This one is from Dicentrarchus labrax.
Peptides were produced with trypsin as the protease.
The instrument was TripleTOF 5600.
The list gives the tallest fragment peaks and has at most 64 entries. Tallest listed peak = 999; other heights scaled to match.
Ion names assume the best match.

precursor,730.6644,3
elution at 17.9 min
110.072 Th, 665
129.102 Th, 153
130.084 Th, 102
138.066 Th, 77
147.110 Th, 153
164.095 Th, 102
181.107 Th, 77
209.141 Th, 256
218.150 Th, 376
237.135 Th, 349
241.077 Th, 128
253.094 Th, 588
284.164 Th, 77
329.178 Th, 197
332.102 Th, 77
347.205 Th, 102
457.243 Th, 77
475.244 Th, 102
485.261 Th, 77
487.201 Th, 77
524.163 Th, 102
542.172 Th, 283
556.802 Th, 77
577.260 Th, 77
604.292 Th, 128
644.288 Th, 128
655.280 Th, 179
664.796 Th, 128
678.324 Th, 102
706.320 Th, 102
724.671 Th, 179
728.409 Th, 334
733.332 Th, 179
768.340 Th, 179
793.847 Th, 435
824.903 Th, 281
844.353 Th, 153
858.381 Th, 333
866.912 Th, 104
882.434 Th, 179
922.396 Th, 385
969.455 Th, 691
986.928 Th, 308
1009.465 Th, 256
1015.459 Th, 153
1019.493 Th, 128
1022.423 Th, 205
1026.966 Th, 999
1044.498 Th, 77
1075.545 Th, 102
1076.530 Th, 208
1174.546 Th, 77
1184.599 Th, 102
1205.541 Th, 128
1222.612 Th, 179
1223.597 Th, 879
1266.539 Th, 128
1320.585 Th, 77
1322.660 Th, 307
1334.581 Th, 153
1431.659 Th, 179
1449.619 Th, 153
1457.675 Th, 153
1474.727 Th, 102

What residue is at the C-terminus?
Lysine, i.e. K.

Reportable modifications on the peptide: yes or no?
Yes: propionamide on C3.

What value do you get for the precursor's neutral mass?
The calculation (m/z − 1.00728) × 3 returns 2188.971 Da.

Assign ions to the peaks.
147.11 is y1 +K; 218.15 is y2 +A; 475.24 is y4 +QE; 604.29 is y5 +E; 733.33 is y6 +E; 1009.47 is y8 +FE; 1266.54 is y10 +EQ; 824.90 is y13++ +LLR; 882.43 is y14++ +D; 969.46 is y15++ +C(+71.04); 1026.97 is y16++ +D; 253.09 is b2 +HD; 542.17 is b4 +C(+71.04)D; 768.34 is b6 +LL; 664.80 is b10++; 1457.68 is b11 +E; 793.85 is b12++ +E; 858.38 is b13++ +E; 922.40 is b14++ +Q; 986.93 is b15++ +E; 1022.42 is b16++ +A; 129.10 is y1-H2O; 130.08 is y1-NH3; 329.18 is y3-H2O; 457.24 is y4-H2O; 844.35 is y7-H2O; 524.16 is b4-H2O; 724.67 is precursor-H2O+++; 110.07 is imm(H)

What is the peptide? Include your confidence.
HDC(+71.04)DLLREQFEEEQEAK
Assignment confidence: secure, 99%
Not ruled out: nothing close

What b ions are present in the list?
b2, b4, b6, b10, b11, b12, b13, b14, b15 and b16.

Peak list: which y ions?
y1, y2, y4, y5, y6, y8, y10, y13, y14, y15 and y16.